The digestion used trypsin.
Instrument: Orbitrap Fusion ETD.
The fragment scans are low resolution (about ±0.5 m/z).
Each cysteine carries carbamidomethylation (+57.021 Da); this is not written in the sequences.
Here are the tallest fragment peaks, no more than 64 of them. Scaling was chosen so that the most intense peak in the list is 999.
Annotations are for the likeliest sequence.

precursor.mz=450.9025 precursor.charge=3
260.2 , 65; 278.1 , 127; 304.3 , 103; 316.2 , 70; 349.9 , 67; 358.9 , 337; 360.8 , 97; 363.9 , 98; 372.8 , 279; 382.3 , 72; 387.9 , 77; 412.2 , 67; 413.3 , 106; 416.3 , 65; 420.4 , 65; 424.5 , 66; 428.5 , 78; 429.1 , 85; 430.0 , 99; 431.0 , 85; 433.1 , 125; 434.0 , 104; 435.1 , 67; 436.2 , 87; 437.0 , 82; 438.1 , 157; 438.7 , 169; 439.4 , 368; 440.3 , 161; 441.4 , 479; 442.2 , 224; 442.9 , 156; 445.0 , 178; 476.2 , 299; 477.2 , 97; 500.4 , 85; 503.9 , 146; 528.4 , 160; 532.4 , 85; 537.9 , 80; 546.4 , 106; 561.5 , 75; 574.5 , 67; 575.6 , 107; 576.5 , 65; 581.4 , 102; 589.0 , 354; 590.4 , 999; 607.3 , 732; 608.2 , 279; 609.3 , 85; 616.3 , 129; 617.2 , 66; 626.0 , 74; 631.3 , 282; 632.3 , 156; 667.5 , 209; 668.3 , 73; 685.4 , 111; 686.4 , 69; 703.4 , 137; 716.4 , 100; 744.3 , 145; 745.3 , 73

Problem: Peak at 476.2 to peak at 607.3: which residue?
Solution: A gap of 131.1 fits methionine (M), residue mass 131.0.

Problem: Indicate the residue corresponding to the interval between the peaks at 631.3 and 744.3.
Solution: With a residue mass of 113.1, leucine or isoleucine (L/I) matches the gap of 113.0.

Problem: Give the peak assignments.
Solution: y2 (260.2), y4 (476.2), y5 (607.3), y6++ (360.8), y10++ (589.0), b6 (631.3), b6++ (316.2), b7 (744.3), b7++ (372.8), b10++ (546.4), parent-H2O+++ (445.0), y4 13C (477.2), y5 13C (608.2), b7 13C (745.3)

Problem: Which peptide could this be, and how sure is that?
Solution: SSEKQALMSELK (confidence 99%)

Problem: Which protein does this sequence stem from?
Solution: Platelet-derived growth factor receptor alpha (Pdgfra, P26618), residues 635 to 646; number of other genes with the same peptide: 1.